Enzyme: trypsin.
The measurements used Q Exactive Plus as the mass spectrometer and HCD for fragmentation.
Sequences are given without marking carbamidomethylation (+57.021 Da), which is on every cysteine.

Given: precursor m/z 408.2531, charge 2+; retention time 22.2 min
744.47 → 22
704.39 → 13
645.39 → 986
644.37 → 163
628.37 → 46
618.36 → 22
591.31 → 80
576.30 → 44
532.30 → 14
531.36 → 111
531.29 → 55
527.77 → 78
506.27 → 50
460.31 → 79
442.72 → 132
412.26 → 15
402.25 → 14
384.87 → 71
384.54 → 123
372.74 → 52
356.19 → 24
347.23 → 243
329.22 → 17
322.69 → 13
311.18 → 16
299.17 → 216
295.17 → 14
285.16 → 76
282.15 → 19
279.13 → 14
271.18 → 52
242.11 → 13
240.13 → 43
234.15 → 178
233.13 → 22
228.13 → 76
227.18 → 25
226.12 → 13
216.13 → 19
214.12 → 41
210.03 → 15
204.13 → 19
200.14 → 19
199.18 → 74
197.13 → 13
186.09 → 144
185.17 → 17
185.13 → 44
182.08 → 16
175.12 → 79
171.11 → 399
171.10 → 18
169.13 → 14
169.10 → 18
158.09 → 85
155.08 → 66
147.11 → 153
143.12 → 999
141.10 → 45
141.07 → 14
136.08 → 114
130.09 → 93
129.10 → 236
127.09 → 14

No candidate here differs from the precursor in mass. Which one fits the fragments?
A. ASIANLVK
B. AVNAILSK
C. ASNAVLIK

The answer is AVNAILSK, option B. The b and y ion matches total 4 for A, 11 for B and 4 for C.

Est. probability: 99%
Assignments: 129.10 y(1)-H2O, 130.09 y(1)-NH3, 143.12 a(2), 147.11 y(1), 158.09 int. NA-CO, 171.11 b(2), 185.13 int. AI, 186.09 int. NA, 199.18 int. IL-CO, 214.12 int. VN, 216.13 y(2)-H2O, 227.18 int. IL, 234.15 y(2), 285.16 b(3), 299.17 int. NAI, 329.22 y(3)-H2O, 347.23 y(3), 356.19 b(4), 372.74 y(7)++, 412.26 int. NAIL, 460.31 y(4), 531.36 y(5), 628.37 y(6)-NH3, 645.39 y(6), 744.47 y(7)